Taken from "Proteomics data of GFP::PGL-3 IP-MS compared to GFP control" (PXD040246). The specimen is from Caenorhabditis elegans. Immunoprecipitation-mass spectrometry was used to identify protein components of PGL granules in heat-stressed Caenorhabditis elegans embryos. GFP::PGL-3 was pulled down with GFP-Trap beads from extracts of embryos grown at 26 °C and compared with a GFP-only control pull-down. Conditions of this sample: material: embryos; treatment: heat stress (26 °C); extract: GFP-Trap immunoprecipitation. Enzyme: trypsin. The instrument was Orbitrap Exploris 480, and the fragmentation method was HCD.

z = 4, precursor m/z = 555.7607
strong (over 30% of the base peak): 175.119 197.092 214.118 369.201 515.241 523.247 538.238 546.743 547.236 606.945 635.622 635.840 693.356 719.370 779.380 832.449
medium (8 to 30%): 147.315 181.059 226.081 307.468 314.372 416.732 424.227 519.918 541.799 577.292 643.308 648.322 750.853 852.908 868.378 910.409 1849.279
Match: VNSTNM(ox)GDDTSLHLAAAHGHR
Confidence: very high, 99%
Chemical formula: C89H142N32O33S
Monoisotopic mass: 2219.0138 Da
Bond coverage: 13 of 20
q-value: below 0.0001
Taxon: Caenorhabditis elegans
Precursor neutral mass: 2219.014 Da
Stretches of unproven order: V1-N2, S3-T4, G7-D8, T10-S11, L12-H13, A17-H18, G19-H20
Annotation: y1 = 175.12; b2-NH3 = 197.09; b2 = 214.12; y3 = 369.20; y8++ = 416.73; y12+++ = 424.23; y15+++ = 519.92; y10++ = 541.80; y5 = 577.29; y17+++ = 606.95; y12++ = 635.84; y6 = 648.32; y13++ = 693.36; y7 = 719.37; y15++ = 779.38; y8 = 832.45; y16++ = 852.91